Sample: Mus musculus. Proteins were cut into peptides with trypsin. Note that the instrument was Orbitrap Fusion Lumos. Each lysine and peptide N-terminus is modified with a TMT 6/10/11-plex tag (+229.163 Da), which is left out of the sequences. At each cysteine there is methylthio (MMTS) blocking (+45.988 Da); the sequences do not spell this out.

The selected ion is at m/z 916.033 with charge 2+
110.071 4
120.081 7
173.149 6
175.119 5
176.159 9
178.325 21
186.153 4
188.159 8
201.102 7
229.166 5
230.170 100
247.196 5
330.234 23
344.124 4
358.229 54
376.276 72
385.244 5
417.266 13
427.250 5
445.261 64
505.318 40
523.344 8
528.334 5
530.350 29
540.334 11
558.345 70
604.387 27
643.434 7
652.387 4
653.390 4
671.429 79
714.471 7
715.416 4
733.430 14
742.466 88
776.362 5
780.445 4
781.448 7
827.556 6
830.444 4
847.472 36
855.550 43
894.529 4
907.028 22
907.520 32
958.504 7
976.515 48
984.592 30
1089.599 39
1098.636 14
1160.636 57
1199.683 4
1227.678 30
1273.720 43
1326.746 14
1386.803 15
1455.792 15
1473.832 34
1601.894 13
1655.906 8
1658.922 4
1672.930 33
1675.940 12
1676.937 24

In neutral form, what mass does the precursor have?
1830.051 Da, from (m/z − 1.00728) × 2.

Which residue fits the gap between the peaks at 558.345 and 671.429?
The difference is 113.084, which corresponds to leucine or isoleucine (L/I), residue mass 113.084.

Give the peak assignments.
230.170: whole tag | 742.466: b5 | 671.429: b4 | 376.276: y1 | 558.345: b3 | 445.261: b2 | 1160.636: y8 | 358.229: b1 | 976.515: y6 | 1273.720: y9 | 855.550: b6 | 505.318: y2 | 1089.599: y7 | 847.472: y5 | 1473.832: y11 | 907.520: precursor-17(2+) | 984.592: b7 | 1227.678: b9 | 530.350: a3 | 604.387: y3 | 330.234: a1 | 907.028: precursor-18(2+) | 1386.803: y10 | 1455.792: b11 | 733.430: y4 | 1098.636: b8 | 1326.746: b10 | 417.266: a2 | 540.334: b3-18 | 643.434: a4 | 714.471: a5 | 958.504: y6-18 | 827.556: a6 | 427.250: b2-18 | 385.244: internal SILA | 715.416: y4-18 | 1199.683: a9 | 830.444: y5-17

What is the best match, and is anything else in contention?
QSILAIQ(+0.98)NEVEK - very high, 99%

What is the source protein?
Alpha-actinin-2 (Actn2, Q9JI91), residues 573 to 584.

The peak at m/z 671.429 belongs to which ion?
m/z 671.429 is b4: the first 4 residues (QSIL), charge 1+.

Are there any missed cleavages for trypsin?
Missed sites: 0.